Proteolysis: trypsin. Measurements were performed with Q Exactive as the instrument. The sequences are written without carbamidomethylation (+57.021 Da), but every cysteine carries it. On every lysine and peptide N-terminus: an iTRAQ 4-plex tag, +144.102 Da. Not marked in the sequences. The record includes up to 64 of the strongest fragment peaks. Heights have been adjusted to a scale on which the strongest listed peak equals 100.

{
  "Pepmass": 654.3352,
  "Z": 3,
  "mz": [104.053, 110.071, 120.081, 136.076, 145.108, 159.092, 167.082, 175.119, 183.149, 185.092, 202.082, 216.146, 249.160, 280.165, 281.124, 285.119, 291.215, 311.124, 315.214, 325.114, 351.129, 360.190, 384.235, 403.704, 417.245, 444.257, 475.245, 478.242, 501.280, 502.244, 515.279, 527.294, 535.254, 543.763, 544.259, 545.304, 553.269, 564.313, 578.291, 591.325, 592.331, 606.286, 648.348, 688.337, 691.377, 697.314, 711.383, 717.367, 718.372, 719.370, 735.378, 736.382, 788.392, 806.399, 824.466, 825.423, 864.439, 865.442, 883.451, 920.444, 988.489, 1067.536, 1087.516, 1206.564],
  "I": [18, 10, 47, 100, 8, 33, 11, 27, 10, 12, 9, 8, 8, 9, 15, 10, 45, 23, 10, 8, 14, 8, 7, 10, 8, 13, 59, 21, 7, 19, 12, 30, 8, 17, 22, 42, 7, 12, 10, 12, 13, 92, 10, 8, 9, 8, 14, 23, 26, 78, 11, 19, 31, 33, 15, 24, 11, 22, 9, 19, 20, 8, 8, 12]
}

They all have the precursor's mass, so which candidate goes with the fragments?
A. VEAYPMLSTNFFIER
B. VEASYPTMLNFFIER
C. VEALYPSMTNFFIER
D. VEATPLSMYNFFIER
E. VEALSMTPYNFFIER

D, peptide VEATPLSMYNFFIER. Looking at matched b and y ions, we get 6 for A, 6 for B, 6 for C, 9 for D and 7 for E.

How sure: 99%
Annotation: 175.119 [y1]; 417.245 [y3]; 564.313 [y4]; 711.383 [y5]; 825.423 [y6]; 988.489 [y7]; 1206.564 [y9]; 444.257 [b3]; 545.304 [b4]; 527.294 [b4-H2O]; 824.466 [b7-H2O]; 104.053 [imm M]; 120.081 [imm F]; 136.076 [imm Y]; 145.108 [whole tag]